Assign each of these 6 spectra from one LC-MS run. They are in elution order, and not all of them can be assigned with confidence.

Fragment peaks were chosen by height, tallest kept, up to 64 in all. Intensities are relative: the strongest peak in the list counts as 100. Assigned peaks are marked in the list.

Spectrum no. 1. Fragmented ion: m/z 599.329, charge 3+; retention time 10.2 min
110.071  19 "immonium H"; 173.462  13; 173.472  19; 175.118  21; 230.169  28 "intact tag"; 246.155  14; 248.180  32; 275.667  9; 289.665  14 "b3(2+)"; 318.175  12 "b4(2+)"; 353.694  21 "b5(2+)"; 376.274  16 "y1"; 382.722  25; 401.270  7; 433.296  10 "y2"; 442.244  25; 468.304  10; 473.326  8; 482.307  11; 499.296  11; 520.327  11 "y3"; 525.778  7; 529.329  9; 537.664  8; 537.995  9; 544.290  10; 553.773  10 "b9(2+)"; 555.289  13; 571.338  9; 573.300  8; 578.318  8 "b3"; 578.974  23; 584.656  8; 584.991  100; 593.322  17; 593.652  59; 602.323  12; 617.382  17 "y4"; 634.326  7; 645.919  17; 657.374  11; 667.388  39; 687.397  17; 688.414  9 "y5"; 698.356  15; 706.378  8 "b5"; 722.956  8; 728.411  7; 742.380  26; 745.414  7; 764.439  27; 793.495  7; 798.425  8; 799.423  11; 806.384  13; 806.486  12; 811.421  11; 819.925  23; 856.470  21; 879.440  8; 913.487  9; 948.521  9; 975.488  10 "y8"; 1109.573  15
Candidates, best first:
#1 [+229.1629]-NPHGAIGN[+0.9840]DAPSGK[+229.1629] with an M+2 precursor | low, 45%
#2 [+229.1629]-NPHGAIGNDAPSGK[+229.1629] with an M+3 precursor | low, 45%
A deamidated peptide is hard to tell from a heavier isotope of the unmodified one.
Protein: NOT2/NOT3/NOT5 C-terminal domain-containing protein (CTHT_0033050, G0S5I2); Protein positions: 156-169; Taxon: Chaetomium thermophilum

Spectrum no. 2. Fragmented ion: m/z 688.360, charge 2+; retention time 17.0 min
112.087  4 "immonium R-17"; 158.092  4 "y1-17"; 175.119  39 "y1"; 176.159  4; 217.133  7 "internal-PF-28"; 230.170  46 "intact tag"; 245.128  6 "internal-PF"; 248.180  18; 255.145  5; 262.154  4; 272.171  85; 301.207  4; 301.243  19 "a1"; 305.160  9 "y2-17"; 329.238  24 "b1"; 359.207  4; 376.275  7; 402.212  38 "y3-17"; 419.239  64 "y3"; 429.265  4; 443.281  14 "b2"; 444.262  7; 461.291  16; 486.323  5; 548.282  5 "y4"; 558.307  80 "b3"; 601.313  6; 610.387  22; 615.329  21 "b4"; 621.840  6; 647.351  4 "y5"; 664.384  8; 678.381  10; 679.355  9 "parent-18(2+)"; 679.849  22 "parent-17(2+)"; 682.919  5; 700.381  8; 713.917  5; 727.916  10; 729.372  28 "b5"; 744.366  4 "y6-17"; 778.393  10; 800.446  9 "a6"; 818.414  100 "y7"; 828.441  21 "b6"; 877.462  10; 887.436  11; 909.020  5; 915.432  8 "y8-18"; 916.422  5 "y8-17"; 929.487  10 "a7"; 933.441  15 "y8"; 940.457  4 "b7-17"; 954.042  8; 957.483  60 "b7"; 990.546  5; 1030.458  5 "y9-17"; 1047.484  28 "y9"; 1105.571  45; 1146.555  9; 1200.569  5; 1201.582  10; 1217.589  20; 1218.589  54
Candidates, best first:
#1 [+229.1629]-VNN[+0.9840]GNVEPFR | very high, 99%
Share of listed intensity explained: 62%; Protein: Lactoylglutathione lyase (CTHT_0043200, G0SAR3); Protein positions: 89-98; Taxon: Chaetomium thermophilum

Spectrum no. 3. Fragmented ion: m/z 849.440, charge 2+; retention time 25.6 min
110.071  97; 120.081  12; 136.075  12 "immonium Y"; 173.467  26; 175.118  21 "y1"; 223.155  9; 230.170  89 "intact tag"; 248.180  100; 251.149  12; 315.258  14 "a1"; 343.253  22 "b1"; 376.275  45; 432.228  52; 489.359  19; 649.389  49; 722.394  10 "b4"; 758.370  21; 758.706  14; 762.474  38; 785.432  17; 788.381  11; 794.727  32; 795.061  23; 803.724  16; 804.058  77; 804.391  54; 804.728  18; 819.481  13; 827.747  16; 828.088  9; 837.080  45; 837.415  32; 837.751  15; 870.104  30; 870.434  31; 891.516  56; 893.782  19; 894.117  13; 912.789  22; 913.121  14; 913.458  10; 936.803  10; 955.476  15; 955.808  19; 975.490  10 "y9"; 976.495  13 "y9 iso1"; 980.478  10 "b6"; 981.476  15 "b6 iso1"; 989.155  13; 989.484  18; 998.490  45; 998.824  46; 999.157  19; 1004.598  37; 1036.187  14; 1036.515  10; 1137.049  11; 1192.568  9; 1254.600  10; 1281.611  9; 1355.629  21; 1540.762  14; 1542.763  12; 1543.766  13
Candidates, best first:
#1 [+229.1629]-IYTDEEMAAVVAR with an M+1 precursor | low, 40%

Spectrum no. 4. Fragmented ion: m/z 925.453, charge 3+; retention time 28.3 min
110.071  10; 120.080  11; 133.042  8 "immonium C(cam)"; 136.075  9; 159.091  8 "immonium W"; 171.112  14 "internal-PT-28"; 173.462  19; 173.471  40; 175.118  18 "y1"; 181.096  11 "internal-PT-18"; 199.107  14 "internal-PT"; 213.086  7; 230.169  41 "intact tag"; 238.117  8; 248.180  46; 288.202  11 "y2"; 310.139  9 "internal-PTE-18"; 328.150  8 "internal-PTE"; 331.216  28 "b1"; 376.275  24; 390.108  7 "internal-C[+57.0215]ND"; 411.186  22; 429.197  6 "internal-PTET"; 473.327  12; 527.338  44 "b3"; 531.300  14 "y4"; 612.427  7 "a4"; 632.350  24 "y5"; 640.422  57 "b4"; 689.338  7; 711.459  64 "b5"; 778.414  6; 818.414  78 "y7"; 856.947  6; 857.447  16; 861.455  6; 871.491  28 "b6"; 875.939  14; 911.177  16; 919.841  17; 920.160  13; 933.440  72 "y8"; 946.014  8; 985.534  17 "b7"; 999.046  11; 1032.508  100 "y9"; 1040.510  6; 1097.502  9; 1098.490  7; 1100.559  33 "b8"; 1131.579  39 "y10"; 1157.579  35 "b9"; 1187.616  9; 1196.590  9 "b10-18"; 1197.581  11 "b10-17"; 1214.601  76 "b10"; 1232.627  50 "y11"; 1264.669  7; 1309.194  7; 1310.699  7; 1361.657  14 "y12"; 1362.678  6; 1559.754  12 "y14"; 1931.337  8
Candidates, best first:
#1 [+229.1629]-TPVLAC[+57.0215]NDGGPTETVVDGETGWLR with an M+1 precursor | high, 90%
Share of listed intensity explained: 71%; Protein: Alpha-1,3/1,6-mannosyltransferase ALG2 (CTHT_0007110, G0RYL4); Protein positions: 304-327; Taxon: Chaetomium thermophilum

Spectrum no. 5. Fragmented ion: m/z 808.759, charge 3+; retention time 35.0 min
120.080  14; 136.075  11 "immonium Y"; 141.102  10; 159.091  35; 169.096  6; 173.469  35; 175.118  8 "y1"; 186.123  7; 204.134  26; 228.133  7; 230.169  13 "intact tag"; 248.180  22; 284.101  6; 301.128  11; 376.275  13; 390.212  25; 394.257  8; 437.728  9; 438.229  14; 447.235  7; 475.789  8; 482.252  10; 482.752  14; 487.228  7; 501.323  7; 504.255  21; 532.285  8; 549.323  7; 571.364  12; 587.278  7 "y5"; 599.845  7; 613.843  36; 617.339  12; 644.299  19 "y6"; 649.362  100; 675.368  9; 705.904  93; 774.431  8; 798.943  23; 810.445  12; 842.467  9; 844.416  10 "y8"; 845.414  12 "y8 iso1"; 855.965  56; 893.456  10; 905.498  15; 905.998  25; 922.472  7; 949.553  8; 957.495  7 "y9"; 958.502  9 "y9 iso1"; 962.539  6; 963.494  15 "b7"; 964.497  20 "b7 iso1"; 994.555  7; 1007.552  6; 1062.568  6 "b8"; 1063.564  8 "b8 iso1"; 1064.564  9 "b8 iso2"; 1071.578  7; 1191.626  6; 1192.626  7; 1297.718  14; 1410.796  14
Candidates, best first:
#1 [+229.1629]-YETPTAAVQYLLSLGPGEER with an M+1 precursor | high, 90%
Share of listed intensity explained: 15%; Protein: Uncharacterized protein (CTHT_0019620, G0S346); Protein positions: 252-271; Taxon: Chaetomium thermophilum

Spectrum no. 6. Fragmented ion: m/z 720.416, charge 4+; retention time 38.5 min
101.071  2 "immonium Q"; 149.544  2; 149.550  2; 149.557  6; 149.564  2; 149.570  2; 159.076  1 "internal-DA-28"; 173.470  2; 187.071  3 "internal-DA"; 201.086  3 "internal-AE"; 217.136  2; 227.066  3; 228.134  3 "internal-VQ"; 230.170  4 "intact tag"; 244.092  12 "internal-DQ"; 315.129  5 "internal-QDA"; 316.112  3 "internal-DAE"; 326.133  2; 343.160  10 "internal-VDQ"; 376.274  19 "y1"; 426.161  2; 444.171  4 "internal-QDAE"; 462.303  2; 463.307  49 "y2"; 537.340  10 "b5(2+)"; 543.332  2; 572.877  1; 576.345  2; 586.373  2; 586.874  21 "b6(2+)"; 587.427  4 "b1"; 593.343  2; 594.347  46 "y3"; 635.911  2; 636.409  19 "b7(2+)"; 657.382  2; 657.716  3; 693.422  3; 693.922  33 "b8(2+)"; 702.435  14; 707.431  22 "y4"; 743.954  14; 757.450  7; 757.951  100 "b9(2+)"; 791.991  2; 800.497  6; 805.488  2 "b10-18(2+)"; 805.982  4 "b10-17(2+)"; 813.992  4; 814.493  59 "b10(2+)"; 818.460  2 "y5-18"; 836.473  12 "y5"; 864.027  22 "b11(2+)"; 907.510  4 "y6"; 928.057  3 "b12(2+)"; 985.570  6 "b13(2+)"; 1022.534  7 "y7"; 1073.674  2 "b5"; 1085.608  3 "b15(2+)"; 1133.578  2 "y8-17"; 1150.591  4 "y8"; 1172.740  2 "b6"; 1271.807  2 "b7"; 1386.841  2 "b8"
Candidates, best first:
#1 [+229.1629]-K[+229.1629]PFIEVVDQIVQDAELMSK[+229.1629] with an M+2 precursor | very high, 99%
Share of listed intensity explained: 85%; Protein: Uncharacterized protein (CTHT_0028790, G0S7T9); Protein positions: 118-136; Taxon: Chaetomium thermophilum

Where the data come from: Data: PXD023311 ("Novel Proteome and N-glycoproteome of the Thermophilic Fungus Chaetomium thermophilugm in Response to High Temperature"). Derived from Thermochaetoides thermophila. Sample details: strain: CGMCC 3.17990; material: mycelium; medium: CCM medium; time: 3 days growth; temperature: 30, 50 and 55 °C mixed in one TMT set; fraction: 10. Proteolysis was carried out with trypsin. Note that the data were acquired on Q Exactive Plus with HCD fragmentation.